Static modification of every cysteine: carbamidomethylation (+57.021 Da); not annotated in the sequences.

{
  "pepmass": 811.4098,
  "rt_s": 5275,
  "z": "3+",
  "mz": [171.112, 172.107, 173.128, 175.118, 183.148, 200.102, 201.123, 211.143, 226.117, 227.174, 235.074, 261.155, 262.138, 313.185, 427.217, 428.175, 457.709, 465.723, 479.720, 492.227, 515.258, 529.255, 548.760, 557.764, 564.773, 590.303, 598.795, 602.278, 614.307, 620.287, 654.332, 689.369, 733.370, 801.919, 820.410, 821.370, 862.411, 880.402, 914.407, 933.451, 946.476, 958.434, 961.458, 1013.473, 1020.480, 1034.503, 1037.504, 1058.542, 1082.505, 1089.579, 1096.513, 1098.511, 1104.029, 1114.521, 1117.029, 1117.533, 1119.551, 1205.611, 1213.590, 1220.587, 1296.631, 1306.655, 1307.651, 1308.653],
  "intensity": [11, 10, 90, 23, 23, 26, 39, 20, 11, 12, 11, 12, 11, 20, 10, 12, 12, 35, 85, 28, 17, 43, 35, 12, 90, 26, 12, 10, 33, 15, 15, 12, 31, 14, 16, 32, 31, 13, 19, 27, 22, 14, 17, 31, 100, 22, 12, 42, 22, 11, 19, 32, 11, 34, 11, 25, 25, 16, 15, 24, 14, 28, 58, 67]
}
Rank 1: IRYESGDHVAVFPTNDSALVNK (0.90)
Mods: none
Elemental formula: C107H166N30O35
Explained intensity: 23%
Neutral mass: 2431.208 Da
Stretches of unproven order: I1-D7, P13-V20, N21-K22
Peak labels:
261.16,y2+
1058.54,y10+
1205.61,y11+
821.37,b7+
958.43,b8+
479.72,b8++
529.26,b9++
564.77,b10++
614.31,b11++
428.18,int. PTND

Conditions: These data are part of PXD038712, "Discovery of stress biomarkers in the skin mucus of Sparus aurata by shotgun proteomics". The material is from Sparus aurata. The sample: material: skin mucus; treatment: hypoxia. Enzyme: trypsin. Acquisition instrument: Q Exactive.